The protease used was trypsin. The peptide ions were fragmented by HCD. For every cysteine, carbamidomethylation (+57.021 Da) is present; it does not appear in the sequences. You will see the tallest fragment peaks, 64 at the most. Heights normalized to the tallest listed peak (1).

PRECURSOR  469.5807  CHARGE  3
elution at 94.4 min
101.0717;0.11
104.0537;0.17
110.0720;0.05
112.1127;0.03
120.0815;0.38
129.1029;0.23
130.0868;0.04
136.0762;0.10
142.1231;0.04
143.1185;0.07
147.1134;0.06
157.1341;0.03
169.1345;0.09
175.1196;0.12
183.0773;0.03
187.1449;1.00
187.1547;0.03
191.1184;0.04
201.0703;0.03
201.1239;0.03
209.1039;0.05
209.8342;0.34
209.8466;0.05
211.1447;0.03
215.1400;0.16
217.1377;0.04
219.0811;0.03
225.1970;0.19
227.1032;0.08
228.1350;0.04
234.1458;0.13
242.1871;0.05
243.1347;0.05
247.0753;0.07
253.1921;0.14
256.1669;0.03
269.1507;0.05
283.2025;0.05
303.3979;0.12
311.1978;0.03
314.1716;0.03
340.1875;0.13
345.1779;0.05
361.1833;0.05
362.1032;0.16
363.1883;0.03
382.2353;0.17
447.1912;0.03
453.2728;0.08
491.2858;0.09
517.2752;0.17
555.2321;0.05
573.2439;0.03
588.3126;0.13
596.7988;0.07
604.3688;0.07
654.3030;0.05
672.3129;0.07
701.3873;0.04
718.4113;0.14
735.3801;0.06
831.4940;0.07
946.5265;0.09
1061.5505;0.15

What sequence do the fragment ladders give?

The neutral mass of the precursor (m/z 469.5807, 3+) is 1405.720 Da.

The y ladder begins at 19.018 (water plus a proton) and is read from the C-terminus:
y1 147.1134: +128.0956 = K
y2 234.1458: +87.0324 = S
y3 363.1883: +129.0425 = E
y4 491.2858: +128.0975 = K
y5 604.3688: +113.0830 = L/I
y6 718.4113: +114.0425 = N
y7 831.4940: +113.0827 = L/I
y8 946.5265: +115.0325 = D
y9 1061.5505: +115.0240 = D
Subtract the last y ion from the whole peptide (MH+): 345.18 = a stretch that the mass alone does not identify

These singly charged ions give only part of the sequence: <gap 345.18>DDLNLKESK. Any L could be I.

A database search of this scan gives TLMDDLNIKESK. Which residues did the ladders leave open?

- TLM: calculated 345.172, observed 345.18
The whole peptide comes to 1405.712 Da, against 1405.720 measured.

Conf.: almost certain
Assignments: 104.0537 immonium M, 129.1029 y1-18, 130.0868 y1-17, 147.1134 y1, 187.1449 a2, 215.1400 b2, 234.1458 y2, 345.1779 y3-18, 362.1032 internal-MDD, 363.1883 y3, 491.2858 y4, 596.7988 y10^2+, 604.3688 y5, 701.3873 y6-17, 718.4113 y6, 831.4940 y7, 946.5265 y8, 1061.5505 y9